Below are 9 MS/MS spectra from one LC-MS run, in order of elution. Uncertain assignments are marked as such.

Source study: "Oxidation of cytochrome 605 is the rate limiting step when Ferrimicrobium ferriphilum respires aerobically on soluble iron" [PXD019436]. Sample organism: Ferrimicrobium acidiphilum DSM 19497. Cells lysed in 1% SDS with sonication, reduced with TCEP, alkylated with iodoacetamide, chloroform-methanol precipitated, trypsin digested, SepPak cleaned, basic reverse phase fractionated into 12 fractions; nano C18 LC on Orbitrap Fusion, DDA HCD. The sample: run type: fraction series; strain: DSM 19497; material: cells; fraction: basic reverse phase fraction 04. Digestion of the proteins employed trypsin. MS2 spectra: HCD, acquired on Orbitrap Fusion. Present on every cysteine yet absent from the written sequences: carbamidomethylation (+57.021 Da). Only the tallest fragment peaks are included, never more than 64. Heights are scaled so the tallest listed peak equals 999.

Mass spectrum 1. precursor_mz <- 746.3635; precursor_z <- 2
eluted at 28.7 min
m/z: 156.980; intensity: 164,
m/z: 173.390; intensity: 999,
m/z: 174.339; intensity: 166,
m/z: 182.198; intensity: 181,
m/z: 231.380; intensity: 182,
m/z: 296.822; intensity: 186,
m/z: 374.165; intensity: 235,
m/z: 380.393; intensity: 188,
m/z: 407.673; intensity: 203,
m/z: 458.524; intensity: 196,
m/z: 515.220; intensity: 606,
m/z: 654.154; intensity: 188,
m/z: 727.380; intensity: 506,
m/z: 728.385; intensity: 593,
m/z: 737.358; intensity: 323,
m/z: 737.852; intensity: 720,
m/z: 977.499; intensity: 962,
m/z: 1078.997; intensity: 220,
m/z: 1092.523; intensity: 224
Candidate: RQDDGFELVAGER, low, 60%
Ion assignments:
y9 977.499
precursor-NH3(2+) 737.852
b4 515.220
precursor-H2O(2+) 737.358
y10 1092.523

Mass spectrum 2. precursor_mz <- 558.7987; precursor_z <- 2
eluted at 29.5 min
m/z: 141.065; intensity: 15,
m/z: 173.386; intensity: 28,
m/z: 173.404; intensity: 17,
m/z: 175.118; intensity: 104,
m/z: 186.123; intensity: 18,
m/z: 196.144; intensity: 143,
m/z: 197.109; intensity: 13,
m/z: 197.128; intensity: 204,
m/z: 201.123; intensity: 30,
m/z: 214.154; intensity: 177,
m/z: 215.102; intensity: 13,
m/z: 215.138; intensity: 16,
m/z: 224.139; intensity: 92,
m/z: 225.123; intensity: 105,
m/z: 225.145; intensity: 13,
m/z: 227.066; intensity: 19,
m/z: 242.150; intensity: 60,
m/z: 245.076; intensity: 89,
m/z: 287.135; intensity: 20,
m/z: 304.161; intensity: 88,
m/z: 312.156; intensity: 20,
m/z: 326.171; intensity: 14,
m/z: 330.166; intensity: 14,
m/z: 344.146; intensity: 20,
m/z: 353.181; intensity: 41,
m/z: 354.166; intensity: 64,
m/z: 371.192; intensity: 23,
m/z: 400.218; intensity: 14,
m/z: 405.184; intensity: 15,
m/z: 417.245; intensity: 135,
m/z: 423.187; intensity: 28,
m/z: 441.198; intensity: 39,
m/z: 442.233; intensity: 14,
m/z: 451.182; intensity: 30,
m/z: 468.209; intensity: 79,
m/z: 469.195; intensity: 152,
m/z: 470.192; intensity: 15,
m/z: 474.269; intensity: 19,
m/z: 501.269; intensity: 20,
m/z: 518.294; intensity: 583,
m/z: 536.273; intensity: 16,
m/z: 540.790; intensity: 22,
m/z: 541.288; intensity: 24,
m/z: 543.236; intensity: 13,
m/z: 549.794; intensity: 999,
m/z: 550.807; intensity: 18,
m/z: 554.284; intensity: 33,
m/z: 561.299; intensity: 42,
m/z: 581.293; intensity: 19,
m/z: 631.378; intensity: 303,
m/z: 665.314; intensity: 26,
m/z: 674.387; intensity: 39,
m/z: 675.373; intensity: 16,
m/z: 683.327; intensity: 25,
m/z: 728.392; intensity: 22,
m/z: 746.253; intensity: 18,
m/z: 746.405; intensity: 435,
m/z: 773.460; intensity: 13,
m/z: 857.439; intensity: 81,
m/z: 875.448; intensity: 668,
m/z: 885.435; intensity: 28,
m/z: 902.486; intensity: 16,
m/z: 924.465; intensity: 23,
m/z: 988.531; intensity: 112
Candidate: QLEDITLER, very high, 99%
Bond coverage: 8 of 8
Ion assignments:
precursor-H2O(2+) 549.794
y7 875.448
y4 518.294
y6 746.405
y5 631.378
internal IT-H2O 197.128
a2 214.154
b4-NH3 469.195
y3 417.245
y8 988.531
b2-NH3 225.123
y1 175.118
b2-H2O 224.139
internal ED 245.076
y2 304.161
y7-H2O 857.439
b4-H2O 468.209
b3-NH3 354.166
b2 242.150
b3-H2O 353.181
b6-NH3 683.327
b3 371.192
b8-H2O 924.465
y6-H2O 728.392
y2-NH3 287.135
y4-NH3 501.269
internal DIT-H2O 312.156
b5-H2O 581.293
internal ED-H2O 227.066
internal IT 215.138
y3-NH3 400.218
internal DIT 330.166
b2-H2O iso1 225.145

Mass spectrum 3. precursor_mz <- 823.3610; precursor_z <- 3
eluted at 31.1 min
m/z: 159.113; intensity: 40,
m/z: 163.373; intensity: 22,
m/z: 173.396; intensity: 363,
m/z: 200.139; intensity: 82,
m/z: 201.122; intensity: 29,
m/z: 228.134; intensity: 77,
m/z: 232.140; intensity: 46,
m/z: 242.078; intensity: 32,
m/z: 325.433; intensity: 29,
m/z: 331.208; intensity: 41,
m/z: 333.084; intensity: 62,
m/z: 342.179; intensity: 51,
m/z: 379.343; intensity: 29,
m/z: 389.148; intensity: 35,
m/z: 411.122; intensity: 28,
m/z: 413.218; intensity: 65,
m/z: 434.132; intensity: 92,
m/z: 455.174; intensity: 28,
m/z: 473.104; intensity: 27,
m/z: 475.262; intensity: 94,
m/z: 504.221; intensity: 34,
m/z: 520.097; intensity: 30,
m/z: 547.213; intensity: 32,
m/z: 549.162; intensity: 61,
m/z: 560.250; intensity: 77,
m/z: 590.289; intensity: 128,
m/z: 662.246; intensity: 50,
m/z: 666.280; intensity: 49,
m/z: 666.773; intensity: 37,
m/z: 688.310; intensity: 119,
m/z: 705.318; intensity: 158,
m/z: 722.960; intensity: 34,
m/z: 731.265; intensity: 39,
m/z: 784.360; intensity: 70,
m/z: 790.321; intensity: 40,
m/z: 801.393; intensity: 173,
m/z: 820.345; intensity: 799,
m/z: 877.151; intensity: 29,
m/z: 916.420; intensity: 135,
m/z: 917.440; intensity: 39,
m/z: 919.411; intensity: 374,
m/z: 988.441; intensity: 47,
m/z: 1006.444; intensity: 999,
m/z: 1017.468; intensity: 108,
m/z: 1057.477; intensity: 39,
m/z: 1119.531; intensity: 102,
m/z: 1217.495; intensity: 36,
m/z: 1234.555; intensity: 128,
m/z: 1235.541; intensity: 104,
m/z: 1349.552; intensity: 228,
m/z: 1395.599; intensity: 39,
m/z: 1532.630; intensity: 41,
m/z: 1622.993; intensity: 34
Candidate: NINAM[Oxidation]QLDTGCDISVDDDGSVGR, very high, 99%
Bond coverage: 18 of 22
Ion assignments:
y10 1006.444
y8 820.345
y9 919.411
b12 1349.552
b7 801.393
y7 705.318
b8 916.420
y6 590.289
y12 1234.555
b6 688.310
b9 1017.468
y11 1119.531
y5 475.262
internal DTGC 434.132
a2 200.139
b2 228.134
b5 560.250
b7-NH3 784.360
b4 413.218
internal GCD 333.084
b3 342.179
y10-H2O 988.441
y2 232.140
b14-NH3 1532.630
y3 331.208
b11-NH3 1217.495
internal CDI 389.148
internal IS 201.122

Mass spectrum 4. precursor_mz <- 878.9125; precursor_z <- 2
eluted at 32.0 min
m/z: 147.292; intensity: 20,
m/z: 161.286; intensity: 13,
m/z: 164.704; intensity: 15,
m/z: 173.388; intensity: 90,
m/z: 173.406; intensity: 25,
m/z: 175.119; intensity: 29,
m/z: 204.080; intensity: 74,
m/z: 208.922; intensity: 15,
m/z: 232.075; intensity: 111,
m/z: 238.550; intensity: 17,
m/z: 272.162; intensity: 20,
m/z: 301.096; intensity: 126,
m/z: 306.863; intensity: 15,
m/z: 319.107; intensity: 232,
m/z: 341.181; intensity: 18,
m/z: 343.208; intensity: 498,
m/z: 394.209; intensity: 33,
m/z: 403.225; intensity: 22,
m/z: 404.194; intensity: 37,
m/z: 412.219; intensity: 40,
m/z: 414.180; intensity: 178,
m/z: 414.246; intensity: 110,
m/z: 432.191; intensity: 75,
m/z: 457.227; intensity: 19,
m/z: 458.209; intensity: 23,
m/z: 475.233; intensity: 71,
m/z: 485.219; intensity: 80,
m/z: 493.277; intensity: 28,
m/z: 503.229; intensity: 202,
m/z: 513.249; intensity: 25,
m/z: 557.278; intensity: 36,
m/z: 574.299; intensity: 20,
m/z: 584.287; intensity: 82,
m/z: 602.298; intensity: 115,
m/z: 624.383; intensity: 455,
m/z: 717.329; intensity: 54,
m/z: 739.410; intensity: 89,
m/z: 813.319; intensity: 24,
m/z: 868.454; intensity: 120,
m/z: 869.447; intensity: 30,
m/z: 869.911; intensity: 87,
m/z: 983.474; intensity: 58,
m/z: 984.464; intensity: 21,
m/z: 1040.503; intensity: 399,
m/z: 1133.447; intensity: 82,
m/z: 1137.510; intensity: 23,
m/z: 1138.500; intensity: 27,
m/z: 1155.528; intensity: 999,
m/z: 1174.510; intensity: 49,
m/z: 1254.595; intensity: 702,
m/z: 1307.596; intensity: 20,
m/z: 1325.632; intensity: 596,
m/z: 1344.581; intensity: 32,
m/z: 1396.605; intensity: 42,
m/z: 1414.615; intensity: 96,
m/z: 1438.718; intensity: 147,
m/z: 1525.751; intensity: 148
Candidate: CASLAVDGDEDPLAPAR, very high, 99%
Bond coverage: 13 of 16
Ion assignments:
y11 1155.528
y12 1254.595
y13 1325.632
y3 343.208
y6 624.383
y10 1040.503
b3 319.107
b5 503.229
b4-H2O 414.180
y15 1525.751
y14 1438.718
b3-H2O 301.096
y8 868.454
b6 602.298
b2 232.075
y4 414.246
b14 1414.615
y7 739.410
precursor-H2O(2+) 869.911
b6-H2O 584.287
b11 1133.447
b5-H2O 485.219
b4 432.191
a2 204.080
a5 475.233
y9 983.474
b7 717.329
b14-H2O 1396.605
a4 404.194
y1 175.119
y11-NH3 1138.500
y11-H2O 1137.510
internal ASL 272.162
a6 574.299

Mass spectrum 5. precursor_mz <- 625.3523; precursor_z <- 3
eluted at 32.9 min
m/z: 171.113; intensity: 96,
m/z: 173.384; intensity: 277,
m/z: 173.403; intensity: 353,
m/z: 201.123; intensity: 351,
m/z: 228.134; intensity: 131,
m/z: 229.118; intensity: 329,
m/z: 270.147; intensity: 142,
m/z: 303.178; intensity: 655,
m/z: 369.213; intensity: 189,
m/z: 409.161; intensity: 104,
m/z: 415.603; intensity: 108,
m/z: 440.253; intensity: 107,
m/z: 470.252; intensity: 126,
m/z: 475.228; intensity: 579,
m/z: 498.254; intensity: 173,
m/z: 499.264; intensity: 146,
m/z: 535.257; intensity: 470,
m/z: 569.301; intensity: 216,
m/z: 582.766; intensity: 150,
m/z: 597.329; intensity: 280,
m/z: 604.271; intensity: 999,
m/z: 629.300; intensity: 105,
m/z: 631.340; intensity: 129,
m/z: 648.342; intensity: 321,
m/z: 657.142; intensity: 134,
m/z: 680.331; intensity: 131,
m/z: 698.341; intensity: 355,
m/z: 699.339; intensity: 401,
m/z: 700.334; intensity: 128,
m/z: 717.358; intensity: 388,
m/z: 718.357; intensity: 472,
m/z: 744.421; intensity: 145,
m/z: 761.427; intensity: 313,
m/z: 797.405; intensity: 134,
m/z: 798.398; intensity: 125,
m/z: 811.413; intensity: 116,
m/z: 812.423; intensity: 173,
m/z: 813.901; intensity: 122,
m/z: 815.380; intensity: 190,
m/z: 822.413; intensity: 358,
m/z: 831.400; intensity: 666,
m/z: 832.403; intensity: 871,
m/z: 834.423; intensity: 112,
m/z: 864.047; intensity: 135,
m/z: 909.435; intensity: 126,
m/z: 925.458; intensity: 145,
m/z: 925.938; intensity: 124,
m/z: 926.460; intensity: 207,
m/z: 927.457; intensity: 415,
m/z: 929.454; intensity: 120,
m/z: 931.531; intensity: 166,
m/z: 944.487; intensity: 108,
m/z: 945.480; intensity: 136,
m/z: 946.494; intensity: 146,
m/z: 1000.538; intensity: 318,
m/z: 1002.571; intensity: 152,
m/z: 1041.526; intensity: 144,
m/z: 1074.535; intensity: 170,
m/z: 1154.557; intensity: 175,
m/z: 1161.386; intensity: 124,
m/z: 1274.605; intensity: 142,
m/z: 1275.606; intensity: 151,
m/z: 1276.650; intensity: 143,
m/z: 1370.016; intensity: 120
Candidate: SKGISGTIQAGILLPM[Oxidation]SGK, high, 90%
Bond coverage: 8 of 18
Ion assignments:
y5 535.257
y6 648.342
b11 1000.538
y7 761.427
b4-NH3 369.213
y9 931.531
y10 1002.571
b8 744.421
b5-H2O(2+) 228.134
b7 631.340
Looks chimeric with: VEPTAVAEEINIEGDQR [z=3] - b2 229.118, y2 303.178, y4 475.228, b5 498.254, b6 597.329, y5 604.271, y6 717.358, b8 797.405, y7 831.400, y8 944.487

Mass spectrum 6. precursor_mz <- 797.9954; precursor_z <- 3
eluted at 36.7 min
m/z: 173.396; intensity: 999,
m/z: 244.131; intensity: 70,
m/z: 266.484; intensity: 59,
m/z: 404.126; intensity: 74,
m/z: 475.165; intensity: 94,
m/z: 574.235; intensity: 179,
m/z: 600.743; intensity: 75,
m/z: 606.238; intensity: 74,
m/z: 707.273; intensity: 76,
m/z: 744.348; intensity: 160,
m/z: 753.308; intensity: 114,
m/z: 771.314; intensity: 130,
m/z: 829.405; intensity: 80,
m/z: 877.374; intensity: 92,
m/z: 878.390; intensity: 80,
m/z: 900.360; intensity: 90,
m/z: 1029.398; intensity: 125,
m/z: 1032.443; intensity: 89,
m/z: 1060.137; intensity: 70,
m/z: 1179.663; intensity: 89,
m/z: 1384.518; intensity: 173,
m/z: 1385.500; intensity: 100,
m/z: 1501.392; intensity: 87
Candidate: YCAQTFEENGDSLGIACENVD, high, 90%
Bond coverage: 5 of 20
Ion assignments:
b12-H2O 1384.518
b6 771.314
b8 1029.398
b6-H2O 753.308
b12-NH3 1385.500
internal ACEN 475.165
y8 877.374
b7 900.360
y6 707.273
b5-H2O 606.238
internal CEN 404.126

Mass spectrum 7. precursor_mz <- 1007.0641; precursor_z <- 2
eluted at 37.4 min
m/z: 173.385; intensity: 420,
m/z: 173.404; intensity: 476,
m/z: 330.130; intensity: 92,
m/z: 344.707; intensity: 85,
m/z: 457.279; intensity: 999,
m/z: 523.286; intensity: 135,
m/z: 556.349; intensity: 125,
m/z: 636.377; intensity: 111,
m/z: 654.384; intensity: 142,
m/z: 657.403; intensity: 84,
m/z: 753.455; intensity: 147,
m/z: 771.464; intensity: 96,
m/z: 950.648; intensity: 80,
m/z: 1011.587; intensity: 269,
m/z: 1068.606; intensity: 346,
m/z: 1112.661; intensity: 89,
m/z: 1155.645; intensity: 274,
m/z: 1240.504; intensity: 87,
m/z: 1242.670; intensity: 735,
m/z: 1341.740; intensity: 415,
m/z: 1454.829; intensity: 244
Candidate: GSTVTLLVSSGPASVTVPNVK, high, 90%
Bond coverage: 9 of 20
Ion assignments:
y4 457.279
y13 1242.670
y14 1341.740
y11 1068.606
y12 1155.645
y10 1011.587
y15 1454.829
b8-H2O 753.455
b7-H2O 654.384
y5 556.349
b8 771.464
y6 657.403

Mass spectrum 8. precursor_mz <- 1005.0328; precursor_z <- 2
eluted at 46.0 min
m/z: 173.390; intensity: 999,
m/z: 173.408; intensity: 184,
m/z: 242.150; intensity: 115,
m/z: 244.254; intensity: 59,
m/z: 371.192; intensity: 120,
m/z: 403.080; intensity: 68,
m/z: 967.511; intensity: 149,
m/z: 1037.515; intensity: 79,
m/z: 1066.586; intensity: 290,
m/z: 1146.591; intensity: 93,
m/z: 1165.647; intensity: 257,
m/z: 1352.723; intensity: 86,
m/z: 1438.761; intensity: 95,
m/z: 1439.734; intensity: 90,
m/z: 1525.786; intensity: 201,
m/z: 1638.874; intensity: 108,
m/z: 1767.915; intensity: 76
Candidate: LQELSSWVVSDYLLASAK, high, 90%
Bond coverage: 7 of 17
Ion assignments:
y10 1066.586
y11 1165.647
y14 1525.786
y9 967.511
b3 371.192
b2 242.150
y15 1638.874
y13 1438.761
y16 1767.915

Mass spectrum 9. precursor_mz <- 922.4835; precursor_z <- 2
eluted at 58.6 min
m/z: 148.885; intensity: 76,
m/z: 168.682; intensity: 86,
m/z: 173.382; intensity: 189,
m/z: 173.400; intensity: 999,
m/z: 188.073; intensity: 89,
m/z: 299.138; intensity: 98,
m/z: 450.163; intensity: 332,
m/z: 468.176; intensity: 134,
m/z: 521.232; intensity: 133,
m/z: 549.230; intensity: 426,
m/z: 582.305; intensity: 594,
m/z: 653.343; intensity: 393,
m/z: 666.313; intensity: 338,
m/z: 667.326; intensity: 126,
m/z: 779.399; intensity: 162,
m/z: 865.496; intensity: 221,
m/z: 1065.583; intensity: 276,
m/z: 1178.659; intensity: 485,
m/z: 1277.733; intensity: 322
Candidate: [Gln->pyro-Glu]-QPDGSVVLAEVLAPYFR, high, 90%
Bond coverage: 7 of 16
Ion assignments:
y4 582.305
y10 1178.659
b6-H2O 549.230
y5 653.343
b7 666.313
b5-H2O 450.163
y11 1277.733
y9 1065.583
y7 865.496
b8 779.399
b5 468.176